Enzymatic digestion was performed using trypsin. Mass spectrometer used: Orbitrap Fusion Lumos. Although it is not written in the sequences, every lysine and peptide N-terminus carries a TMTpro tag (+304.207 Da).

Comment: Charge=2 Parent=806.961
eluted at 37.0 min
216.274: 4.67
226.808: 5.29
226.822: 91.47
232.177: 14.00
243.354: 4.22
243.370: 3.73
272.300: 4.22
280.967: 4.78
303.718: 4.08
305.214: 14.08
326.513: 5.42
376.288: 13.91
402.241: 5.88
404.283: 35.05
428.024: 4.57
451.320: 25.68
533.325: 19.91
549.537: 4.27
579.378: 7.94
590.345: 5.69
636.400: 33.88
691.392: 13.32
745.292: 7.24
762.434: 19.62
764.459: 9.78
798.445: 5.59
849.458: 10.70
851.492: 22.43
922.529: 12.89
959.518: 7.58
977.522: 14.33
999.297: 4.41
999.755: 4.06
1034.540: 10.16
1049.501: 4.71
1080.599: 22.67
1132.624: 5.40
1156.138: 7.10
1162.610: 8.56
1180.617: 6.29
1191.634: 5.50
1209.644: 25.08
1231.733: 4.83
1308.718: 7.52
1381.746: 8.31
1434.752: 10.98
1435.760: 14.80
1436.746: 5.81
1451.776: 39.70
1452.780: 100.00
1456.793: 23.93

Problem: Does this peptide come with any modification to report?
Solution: No modification to report.

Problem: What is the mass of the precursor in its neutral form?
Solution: Taking the proton mass 1.00728 off the m/z and then multiplying by 2 gives 1611.907 Da.

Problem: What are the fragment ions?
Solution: 305.21 intact tag | 376.29 a1 | 404.28 b1 | 451.32 y1 | 533.33 b2 | 579.38 y2 | 590.35 b3 | 636.40 y3 | 691.39 b4 | 762.43 b5 | 764.46 y4 | 798.45 precursor-NH3^2 | 849.46 b6 | 851.49 y5 | 922.53 y6 | 959.52 b7-H2O | 977.52 b7 | 1034.54 b8 | 1080.60 y8 | 1162.61 b9 | 1191.63 y9-H2O | 1209.64 y9

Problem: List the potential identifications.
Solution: VEGTASQGQK (99%)

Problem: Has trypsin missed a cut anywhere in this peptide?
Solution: The peptide contains none.

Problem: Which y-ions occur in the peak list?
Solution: y1, y2, y3, y4, y5, y6, y8 and y9.